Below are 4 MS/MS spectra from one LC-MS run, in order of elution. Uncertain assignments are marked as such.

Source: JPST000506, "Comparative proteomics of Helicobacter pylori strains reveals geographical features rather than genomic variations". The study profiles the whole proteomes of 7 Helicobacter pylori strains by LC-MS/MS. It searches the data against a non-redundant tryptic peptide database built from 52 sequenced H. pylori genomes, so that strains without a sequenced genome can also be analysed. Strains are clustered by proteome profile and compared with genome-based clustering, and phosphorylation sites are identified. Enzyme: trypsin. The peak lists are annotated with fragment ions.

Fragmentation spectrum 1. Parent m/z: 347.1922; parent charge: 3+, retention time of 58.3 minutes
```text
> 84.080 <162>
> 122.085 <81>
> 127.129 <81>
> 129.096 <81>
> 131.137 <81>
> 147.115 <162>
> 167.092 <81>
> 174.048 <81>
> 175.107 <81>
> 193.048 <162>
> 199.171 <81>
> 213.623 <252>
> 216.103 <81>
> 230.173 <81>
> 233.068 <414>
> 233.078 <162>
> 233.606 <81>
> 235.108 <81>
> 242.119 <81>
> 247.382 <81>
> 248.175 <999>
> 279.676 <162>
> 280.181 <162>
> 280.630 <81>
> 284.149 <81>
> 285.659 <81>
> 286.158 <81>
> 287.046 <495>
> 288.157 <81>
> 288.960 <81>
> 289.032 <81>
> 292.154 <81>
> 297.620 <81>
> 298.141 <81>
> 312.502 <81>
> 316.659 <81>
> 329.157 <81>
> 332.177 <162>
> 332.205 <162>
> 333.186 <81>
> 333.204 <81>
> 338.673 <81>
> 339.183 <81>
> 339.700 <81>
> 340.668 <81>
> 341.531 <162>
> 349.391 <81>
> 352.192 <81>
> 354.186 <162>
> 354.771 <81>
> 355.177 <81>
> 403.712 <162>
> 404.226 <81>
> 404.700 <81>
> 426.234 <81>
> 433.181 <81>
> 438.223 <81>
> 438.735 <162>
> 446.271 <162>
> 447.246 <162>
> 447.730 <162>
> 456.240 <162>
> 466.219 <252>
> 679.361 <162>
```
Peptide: not identified

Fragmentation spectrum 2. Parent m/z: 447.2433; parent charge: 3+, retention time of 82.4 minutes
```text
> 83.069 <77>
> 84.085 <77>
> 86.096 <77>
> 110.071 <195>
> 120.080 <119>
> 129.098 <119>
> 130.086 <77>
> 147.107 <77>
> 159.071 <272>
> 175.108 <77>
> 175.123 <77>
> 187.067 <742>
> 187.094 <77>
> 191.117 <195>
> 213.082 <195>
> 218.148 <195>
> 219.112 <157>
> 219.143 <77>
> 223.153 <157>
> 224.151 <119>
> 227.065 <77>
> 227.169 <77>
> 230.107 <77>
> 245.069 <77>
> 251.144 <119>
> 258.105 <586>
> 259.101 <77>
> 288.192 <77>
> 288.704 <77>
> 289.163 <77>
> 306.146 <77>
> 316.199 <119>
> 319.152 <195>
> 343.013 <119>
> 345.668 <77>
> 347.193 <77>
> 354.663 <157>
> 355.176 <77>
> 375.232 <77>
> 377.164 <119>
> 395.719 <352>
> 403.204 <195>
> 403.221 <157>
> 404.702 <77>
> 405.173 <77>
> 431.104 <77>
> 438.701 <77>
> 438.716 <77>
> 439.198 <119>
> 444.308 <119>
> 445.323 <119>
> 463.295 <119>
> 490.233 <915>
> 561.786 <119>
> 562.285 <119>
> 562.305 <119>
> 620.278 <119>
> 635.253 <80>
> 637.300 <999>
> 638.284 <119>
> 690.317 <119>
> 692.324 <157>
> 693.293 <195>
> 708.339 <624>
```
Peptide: unassigned

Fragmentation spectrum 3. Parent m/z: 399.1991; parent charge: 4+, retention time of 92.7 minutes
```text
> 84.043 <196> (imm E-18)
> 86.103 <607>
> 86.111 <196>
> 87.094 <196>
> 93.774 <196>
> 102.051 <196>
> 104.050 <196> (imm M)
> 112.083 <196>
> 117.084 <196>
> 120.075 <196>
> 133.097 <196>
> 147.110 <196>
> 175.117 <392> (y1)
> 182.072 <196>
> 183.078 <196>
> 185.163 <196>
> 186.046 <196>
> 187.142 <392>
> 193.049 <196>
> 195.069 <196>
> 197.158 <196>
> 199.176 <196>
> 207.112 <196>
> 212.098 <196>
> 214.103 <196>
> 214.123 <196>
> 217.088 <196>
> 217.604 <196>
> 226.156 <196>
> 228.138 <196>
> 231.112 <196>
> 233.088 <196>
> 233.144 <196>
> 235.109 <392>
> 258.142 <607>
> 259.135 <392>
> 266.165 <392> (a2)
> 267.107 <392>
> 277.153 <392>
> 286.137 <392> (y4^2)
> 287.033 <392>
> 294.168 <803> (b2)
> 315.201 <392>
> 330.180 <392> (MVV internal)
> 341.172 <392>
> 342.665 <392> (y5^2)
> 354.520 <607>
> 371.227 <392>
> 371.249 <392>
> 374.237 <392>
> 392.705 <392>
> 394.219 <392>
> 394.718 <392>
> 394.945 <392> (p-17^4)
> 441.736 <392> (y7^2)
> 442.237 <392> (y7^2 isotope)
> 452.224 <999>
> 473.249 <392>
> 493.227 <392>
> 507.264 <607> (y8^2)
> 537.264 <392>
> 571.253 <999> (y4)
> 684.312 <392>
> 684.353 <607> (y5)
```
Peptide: RHEGTMVVISH(cam)DR
How sure: 45%
Also possible: RHEGTMVVISHD(cam)R, 10%

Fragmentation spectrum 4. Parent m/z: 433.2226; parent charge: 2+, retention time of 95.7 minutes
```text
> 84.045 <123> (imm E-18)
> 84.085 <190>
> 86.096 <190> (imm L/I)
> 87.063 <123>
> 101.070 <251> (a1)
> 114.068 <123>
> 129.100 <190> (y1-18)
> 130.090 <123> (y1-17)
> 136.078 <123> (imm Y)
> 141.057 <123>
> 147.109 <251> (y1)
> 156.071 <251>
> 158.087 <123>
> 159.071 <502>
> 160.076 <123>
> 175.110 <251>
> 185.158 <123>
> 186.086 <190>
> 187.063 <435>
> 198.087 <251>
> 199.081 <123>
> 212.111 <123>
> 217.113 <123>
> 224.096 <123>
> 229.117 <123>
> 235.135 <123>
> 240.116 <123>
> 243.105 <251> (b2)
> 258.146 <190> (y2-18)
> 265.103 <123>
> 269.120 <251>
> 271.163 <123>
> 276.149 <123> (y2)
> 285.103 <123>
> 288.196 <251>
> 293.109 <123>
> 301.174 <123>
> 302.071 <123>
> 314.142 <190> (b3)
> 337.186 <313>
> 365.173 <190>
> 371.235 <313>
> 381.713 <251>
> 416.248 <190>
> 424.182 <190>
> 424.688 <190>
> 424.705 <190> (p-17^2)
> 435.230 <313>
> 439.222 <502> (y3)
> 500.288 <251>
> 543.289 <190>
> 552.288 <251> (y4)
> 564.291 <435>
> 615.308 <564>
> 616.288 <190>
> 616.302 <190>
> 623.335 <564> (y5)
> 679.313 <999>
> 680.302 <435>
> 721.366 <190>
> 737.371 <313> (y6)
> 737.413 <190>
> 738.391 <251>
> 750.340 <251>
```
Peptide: (cam)-ANALYEK
How sure: 90%
Also possible: nothing close
Molecular formula: C38H60N10O13 | Precursor error: -4.0 ppm | Explained intensity: 26% | Bond coverage: 6 of 6 | Order not shown by the fragments: none